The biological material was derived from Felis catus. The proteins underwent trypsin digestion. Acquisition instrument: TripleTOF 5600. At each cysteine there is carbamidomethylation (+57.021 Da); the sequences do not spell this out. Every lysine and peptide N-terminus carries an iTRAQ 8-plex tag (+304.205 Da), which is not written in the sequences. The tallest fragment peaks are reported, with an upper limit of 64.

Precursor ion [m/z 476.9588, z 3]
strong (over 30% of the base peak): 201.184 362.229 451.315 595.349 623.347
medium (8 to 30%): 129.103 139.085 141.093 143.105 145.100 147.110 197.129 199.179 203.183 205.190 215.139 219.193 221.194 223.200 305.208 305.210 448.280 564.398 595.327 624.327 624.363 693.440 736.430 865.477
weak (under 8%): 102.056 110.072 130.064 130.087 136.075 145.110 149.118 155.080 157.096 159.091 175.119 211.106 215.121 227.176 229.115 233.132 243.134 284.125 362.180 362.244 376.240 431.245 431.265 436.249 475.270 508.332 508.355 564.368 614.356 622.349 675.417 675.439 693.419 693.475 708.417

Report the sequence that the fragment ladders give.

A neutral mass of 1427.855 Da follows from the precursor at m/z 476.9588 with charge 3+.

Series: y; read from: C-terminus; start: water plus a proton (19.018):
y1 451.315: +432.297 = K(+304.21)
y2 564.398: +113.083 = L/I
y3 693.440: +129.042 = E
Delta (MH+ - last y): 735.42 = an open gap

The b-ion series, read from the N-terminus, with a start of 1.007 (one proton):
b1 362.229: +361.222 = G with the terminal +304.21
b3 623.347: +261.118 = a gap that fits F + N (order open)
b4 736.430: +113.083 = L/I
b5 865.477: +129.047 = E
From the last b ion to the whole peptide (MH+ - H2O): 545.37 = a gap that fits K(+304.21) + L/I (order open)

From these steps alone: G<261.118>LELK. Any L could be I.

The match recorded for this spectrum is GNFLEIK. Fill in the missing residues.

The gap of 261.118 is NF, calculated 261.111.
The peptide's calculated mass is 1427.860 Da.

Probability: 98%
Fragment assignments:
451.315,y_1
564.398,y_2
693.440,y_3
362.229,b_1
623.347,b_3
736.430,b_4
865.477,b_5
675.439,y_3-H2O
448.280,a_2
595.349,a_3
215.139,int. LE-CO
243.134,int. LE
102.056,imm. E
305.210,intact tag